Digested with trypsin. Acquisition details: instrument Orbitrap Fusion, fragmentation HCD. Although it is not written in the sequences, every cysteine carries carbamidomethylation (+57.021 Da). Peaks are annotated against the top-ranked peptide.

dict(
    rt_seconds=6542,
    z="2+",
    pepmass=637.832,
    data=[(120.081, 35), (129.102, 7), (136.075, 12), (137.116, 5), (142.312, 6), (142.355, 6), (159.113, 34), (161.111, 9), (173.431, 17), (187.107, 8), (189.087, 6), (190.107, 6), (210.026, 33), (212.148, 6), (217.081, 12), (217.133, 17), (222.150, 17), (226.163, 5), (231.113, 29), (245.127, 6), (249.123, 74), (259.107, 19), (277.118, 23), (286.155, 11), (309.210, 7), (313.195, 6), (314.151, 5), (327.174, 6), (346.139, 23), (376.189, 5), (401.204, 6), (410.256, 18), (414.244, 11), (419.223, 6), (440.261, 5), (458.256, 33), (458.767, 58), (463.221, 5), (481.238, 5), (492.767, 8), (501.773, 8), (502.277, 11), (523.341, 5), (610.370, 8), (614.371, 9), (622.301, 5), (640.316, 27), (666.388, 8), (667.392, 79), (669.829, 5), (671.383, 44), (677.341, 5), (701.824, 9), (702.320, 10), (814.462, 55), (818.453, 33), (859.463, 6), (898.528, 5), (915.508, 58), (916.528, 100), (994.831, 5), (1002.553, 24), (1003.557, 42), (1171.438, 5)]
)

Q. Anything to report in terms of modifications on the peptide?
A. Modified: yes (a SILAC label on K12).

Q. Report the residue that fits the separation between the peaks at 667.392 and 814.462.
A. The gap comes to 147.070. The residue that fits is phenylalanine (F), residue mass 147.068.

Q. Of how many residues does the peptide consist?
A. It contains 12 residues.

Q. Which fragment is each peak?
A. 667.392: y7+, 249.123: a2+, 814.462: y8+, 120.081: imm F, 277.118: b2+, 346.139: b3-H2O+, 259.107: b2-H2O+, 410.256: y4+, 610.370: y6+, 309.210: y3+, 523.341: y5+

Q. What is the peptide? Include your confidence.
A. {"EFSPFGSITSAK[+4.0251]": "very strong, 99%"}

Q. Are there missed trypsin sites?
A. No missed cleavages.

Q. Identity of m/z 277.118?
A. The ion b2+ accounts for m/z 277.118: the first 2 residues (EF), charge 1+.

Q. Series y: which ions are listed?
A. y3, y4, y5, y6, y7 and y8.